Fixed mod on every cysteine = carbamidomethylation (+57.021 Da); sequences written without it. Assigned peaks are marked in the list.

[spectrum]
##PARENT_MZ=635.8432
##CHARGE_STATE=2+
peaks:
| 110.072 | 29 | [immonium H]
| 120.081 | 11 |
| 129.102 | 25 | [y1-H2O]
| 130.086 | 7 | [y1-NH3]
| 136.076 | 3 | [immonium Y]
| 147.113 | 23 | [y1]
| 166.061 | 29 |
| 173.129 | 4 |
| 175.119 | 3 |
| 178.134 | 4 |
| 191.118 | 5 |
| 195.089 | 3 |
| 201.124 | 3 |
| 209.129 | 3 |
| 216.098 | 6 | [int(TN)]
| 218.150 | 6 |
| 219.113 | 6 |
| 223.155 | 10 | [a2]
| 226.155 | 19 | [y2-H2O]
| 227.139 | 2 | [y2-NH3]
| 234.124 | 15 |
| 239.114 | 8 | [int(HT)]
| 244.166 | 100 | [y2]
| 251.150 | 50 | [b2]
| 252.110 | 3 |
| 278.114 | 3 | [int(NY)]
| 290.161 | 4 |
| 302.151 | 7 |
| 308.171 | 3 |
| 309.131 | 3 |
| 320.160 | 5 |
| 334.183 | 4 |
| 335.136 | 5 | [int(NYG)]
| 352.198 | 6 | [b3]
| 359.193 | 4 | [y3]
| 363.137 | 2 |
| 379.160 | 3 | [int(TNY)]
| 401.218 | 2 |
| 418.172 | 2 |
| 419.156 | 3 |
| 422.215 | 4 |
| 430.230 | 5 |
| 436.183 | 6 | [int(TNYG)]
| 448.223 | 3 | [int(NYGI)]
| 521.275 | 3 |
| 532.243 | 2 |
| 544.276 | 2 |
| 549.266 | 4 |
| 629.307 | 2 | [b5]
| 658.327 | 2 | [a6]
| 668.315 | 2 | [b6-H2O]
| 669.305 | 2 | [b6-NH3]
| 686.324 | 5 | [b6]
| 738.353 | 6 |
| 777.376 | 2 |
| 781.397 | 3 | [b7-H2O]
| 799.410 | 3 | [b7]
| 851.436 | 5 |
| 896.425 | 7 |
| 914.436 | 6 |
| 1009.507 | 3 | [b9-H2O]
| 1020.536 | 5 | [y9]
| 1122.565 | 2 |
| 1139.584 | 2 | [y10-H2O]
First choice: IHTNYGIIDPK
Assignment confidence: 0.99
Modifications: none
Chemical formula: C58H91N15O17
Precursor error: +0.1 ppm
Intensity explained: 66%
Backbone bonds with an ion: 8 of 10
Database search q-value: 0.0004
Precursor neutral mass: 1269.672 Da

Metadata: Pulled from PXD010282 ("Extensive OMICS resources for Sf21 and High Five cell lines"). The study's record names Spodoptera frugiperda and Trichoplusia ni. Conditions of this sample: strain: Sf21; material: cells; extract: tryptic peptides, high pH reversed-phase prefractionated; method: MaxQuant Andromeda peak list, HCD FTMS. Digestion: trypsin. These are deconvoluted peaks, so an ion of higher charge, the precursor included, can appear at its 1+ m/z.